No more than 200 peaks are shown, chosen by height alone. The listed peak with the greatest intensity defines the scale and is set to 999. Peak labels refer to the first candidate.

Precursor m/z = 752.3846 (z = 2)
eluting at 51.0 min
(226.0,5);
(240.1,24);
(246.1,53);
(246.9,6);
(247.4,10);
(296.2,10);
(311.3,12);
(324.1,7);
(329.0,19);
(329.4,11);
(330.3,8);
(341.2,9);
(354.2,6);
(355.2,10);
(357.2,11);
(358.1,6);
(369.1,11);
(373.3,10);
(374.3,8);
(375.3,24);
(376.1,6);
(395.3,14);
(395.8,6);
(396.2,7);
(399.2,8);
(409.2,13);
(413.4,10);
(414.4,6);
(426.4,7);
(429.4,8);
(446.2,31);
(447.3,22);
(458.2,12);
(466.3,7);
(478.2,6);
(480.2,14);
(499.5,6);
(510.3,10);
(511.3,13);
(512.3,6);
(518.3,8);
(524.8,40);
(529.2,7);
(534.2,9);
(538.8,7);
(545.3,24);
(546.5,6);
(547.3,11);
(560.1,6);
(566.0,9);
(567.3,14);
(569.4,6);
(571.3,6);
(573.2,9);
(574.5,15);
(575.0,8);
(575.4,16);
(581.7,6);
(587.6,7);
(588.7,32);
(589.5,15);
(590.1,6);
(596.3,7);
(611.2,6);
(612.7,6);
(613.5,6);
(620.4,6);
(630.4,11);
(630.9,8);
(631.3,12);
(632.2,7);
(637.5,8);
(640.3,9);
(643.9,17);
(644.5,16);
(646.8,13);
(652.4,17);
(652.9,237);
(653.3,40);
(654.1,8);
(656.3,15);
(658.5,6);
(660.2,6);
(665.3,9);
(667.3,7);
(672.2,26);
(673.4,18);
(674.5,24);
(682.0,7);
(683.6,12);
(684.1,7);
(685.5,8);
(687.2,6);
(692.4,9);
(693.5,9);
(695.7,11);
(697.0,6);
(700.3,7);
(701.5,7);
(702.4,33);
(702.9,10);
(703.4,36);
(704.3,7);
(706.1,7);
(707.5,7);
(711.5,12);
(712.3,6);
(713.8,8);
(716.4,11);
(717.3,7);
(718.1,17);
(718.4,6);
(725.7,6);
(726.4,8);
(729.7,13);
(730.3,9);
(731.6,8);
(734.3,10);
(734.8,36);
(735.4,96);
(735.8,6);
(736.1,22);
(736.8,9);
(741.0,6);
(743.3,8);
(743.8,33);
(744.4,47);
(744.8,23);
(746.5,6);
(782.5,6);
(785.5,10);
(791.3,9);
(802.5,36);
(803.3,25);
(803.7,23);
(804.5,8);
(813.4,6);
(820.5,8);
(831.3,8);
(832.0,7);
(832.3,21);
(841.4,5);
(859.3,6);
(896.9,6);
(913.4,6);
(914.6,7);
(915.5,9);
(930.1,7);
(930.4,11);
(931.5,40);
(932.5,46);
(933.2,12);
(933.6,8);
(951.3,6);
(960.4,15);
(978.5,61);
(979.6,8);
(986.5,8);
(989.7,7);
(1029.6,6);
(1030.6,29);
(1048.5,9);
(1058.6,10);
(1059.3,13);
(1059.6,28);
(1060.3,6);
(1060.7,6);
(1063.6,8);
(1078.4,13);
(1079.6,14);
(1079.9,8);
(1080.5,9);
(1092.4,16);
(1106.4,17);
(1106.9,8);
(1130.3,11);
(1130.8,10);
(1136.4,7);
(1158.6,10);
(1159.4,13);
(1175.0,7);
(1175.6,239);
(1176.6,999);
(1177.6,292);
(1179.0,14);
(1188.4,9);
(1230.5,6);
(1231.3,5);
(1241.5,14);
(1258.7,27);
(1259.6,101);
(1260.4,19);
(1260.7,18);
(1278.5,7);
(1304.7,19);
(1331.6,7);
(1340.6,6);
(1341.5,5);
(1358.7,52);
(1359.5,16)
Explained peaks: 1175.6 is y10; 246.1 is y2; 802.5 is y7; 702.4 is b6; 446.2 is y4; 1030.6 is a9; 1258.7 is b11; 375.3 is y3
Assignment: AEKPFEEQVAEVK
ID confidence: 0.99
Molecular formula: C67H106N16O23
Monoisotopic mass: 1502.7617 Da
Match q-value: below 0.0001

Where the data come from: The sample was taken from Prymnesium parvum. Experimental condition: strain: 12B1; material: lyophilized cell pellet; extract: tryptic peptides (urea/SDS lysate). The proteins underwent trypsin digestion. Mass spectrometer: Orbitrap Fusion. Fragmentation method: CID. Fragment m/z values are accurate only to about 0.5.